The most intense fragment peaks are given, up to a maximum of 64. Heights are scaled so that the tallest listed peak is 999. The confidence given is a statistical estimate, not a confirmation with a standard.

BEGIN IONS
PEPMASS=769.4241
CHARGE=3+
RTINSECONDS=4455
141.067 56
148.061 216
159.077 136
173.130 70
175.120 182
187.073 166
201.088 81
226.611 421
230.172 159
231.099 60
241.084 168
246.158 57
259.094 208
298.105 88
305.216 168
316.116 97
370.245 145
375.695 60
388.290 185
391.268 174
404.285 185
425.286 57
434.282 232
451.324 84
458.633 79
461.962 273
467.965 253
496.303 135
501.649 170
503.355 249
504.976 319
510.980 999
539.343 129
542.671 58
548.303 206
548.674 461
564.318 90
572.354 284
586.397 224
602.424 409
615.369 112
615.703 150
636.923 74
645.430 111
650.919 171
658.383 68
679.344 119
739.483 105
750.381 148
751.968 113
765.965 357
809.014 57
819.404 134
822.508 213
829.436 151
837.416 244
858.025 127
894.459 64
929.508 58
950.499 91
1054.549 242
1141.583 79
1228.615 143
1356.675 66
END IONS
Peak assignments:
- 148.06: y1 +E
- 404.29: b1 +(tmtpro)-V
- 503.36: b2 +V
- 602.42: b3 +V
- 739.48: b4 +H
- 370.25: b4(2+)
- 586.40: b5(2+) +K(tmtpro)
- 650.92: b6(2+) +E
- 765.97: b8(2+) +TE
- 822.51: b9(2+) +L
- 858.03: b10(2+) +A
- 259.09: y2-18
- 316.12: y3-18
- 305.22: whole tag
Leading candidate: (tmtpro)-VVVHK(tmtpro)ETELAEEGEE
Chance of being right: 0.99
Mods: a TMTpro tag on the N-terminus and a TMTpro tag on K5
Formula: C88[13C]14H166N20[15N]4O35
Monoisotopic mass: 2305.2299 Da
Precursor error: +8.9 ppm
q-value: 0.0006
Precursor neutral mass: 2305.250 Da
Order not fixed by the main ion series: T7-E8, E11-E14
Likely co-fragmented peptide: (tmtpro)-ENMASLQSSPQHQELFR (3+, m/z 769.39): y1 175.12, b2 548.30, y4 564.32, b3 679.34, b4 750.38, y6 829.44, b5 837.42, b6 950.50, y8 1054.55, y9 1141.58, y10 1228.62, y11 1356.68

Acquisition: The sample analysed here came from Mus musculus. Experimental condition: run type: fraction series; material: neocortex; fraction: basic pH fraction 64. Digestion enzyme: trypsin. Instrument: Orbitrap Exploris 480; fragmentation: HCD.